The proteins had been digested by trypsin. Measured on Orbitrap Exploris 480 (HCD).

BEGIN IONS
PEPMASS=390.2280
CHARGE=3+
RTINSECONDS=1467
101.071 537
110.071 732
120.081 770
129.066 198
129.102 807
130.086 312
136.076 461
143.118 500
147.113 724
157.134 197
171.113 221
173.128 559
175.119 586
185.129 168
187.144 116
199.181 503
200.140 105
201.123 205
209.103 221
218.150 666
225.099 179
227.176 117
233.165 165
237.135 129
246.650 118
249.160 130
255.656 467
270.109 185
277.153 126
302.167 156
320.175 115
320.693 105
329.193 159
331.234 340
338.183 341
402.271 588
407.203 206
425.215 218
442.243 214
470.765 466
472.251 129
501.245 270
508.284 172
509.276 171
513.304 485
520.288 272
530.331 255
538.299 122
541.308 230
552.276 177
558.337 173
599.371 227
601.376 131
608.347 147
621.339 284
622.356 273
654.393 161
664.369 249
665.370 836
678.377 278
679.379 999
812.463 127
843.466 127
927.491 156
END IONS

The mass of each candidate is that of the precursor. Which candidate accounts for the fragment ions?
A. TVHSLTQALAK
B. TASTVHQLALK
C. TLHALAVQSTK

A - TVHSLTQALAK. Counting the matched b and y ions gives 10 for A, 2 for B and 1 for C.

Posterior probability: 99%
Explained peaks: 129.102 (y1-18), 110.071 (immonium H), 147.113 (y1), 218.150 (y2), 402.271 (y4), 173.128 (a2), 101.071 (immonium Q), 513.304 (y5-17), 338.183 (b3), 331.234 (y3), 130.086 (y1-17), 621.339 (b6-18), 520.288 (b5-18), 530.331 (y5), 425.215 (b4), 407.203 (b4-18), 201.123 (b2), 538.299 (b5), 320.175 (b6^2), 200.140 (y2-18)